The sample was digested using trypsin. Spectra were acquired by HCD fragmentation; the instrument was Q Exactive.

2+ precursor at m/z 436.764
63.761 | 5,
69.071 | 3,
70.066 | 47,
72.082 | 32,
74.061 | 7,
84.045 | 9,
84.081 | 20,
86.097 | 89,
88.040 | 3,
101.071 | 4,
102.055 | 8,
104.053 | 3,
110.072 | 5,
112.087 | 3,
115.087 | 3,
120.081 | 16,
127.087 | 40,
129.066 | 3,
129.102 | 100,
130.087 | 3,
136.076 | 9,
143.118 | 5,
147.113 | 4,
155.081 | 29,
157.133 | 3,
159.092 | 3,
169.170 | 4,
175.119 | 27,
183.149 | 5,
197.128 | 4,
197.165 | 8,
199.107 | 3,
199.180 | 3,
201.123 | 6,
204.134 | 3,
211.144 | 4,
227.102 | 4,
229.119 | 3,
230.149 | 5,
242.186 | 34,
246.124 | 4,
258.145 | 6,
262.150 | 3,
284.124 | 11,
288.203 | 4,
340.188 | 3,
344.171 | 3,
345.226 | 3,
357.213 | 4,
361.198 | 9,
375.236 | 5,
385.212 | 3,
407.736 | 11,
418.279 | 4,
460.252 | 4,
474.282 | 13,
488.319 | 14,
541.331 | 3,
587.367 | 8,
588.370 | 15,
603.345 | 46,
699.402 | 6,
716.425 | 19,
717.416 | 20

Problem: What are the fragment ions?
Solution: 175.119 y1 +R, 262.150 y2 +S, 375.236 y3 +L, 488.319 y4 +L, 603.345 y5 +D, 716.425 y6 +L, 385.212 b3 +[Carbamidomethyl]-VLD, 699.402 y6-NH3, 129.102 a1, 242.186 a2, 357.213 a3, 201.123 internal LS, 229.119 internal LD, 72.082 imm V, 86.097 imm L/I, 88.040 imm D, 112.087 imm R-NH3

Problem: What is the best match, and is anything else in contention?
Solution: [Carbamidomethyl]-VLDLLSR
Confidence: 90%